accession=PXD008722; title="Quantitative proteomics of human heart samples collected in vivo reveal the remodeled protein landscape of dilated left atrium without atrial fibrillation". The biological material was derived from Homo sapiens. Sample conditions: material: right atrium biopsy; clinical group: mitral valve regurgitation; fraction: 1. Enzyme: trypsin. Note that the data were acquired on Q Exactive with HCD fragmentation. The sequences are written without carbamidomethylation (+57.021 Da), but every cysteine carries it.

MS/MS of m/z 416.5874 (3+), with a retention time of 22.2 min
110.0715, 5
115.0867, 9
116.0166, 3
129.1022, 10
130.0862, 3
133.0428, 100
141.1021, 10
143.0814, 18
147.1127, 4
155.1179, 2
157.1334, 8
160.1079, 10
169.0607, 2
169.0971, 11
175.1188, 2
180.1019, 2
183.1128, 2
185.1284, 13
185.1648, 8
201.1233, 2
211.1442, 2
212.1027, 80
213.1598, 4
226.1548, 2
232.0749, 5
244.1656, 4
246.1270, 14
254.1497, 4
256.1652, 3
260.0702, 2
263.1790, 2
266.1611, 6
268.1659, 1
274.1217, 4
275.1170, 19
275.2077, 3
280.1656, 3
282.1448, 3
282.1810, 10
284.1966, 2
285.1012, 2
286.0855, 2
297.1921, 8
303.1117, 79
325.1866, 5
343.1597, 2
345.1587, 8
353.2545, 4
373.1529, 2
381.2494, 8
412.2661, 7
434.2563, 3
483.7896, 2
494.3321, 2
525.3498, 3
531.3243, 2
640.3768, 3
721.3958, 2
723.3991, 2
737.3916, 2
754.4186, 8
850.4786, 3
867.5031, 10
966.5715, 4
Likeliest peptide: PALVLNDIHKK [near certain]
Modified residues: none; Formula: C57H98N16O15; Calculated monoisotopic mass: 1246.7398 Da; Precursor mass error: +0.5 ppm; Explained intensity: 22%; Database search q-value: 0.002; Species: Homo sapiens; Measured neutral mass: 1246.740 Da; Cleavage: one end was not made by the enzyme; Residues whose order the peaks leave open: P1-A2
Fragment annotation: 147.1127 y1 | 275.2077 y2 | 412.2661 y3 | 525.3498 y4 | 263.1790 y4 2+ | 640.3768 y5 | 754.4186 y6 | 867.5031 y7 | 434.2563 y7 2+ | 966.5715 y8 | 483.7896 y8 2+ | 169.0971 b2 | 282.1810 b3 | 381.2494 b4 | 494.3321 b5 | 723.3991 b7 | 129.1022 y1-H2O | 130.0862 y1-NH3 | 737.3916 y6-NH3 | 850.4786 y7-NH3 | 531.3243 y9-H2O 2+ | 141.1021 a2 | 353.2545 a4 | 110.0715 immonium H